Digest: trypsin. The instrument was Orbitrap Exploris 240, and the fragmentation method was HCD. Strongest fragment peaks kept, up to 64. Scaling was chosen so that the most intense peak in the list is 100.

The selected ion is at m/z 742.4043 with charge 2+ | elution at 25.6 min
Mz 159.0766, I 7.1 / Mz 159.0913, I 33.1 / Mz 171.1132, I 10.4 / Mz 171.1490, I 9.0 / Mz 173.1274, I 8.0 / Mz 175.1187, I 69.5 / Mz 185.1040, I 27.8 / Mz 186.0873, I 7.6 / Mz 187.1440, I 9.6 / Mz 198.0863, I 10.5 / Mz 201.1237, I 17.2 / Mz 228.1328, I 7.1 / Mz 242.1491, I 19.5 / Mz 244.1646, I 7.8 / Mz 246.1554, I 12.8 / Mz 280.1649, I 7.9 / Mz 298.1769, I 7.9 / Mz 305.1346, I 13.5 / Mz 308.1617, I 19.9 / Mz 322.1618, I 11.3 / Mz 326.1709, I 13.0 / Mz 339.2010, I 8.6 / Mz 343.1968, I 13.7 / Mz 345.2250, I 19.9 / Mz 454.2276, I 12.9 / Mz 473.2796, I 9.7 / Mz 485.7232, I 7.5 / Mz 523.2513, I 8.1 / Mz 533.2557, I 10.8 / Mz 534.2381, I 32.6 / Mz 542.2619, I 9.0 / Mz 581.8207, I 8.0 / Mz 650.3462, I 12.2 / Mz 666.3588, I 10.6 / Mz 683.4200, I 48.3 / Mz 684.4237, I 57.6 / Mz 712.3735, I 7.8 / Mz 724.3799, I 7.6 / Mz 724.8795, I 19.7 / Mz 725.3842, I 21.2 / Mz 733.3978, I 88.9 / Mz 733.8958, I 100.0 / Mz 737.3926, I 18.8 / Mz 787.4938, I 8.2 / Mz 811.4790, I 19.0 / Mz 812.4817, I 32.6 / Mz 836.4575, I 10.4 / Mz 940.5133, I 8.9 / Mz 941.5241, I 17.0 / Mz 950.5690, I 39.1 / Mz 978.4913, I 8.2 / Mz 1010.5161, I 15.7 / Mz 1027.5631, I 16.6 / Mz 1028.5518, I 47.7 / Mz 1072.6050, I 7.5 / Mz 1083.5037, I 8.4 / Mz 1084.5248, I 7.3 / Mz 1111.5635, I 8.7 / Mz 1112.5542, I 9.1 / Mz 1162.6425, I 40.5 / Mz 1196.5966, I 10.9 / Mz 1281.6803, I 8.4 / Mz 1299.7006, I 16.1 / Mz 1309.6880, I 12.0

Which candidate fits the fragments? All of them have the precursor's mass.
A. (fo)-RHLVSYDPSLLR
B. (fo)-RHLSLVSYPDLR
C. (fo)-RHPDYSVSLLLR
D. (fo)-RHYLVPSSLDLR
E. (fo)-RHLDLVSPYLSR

The answer is C. Count of matched b and y ions: 11 for A, 9 for B, 15 for C, 9 for D and 8 for E.

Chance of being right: 85%
Fragment annotation: 733.8958 is precursor-NH3++, 733.3978 is precursor-H2O++, 175.1187 is y1, 1162.6425 is y10, 950.5690 is y8, 534.2381 is b4, 185.1040 is b1, 201.1237 is int(SL), 1299.7006 is y11, 305.1346 is b2-NH3, 650.3462 is y11++, 1309.6880 is b11, 322.1618 is b2, 1196.5966 is b10, 533.2557 is b9-H2O++, 542.2619 is b9++, 1083.5037 is b9, 1281.6803 is y11-H2O, 787.4938 is y7, 173.1274 is int(SL-CO), 581.8207 is y10++, 485.7232 is b8++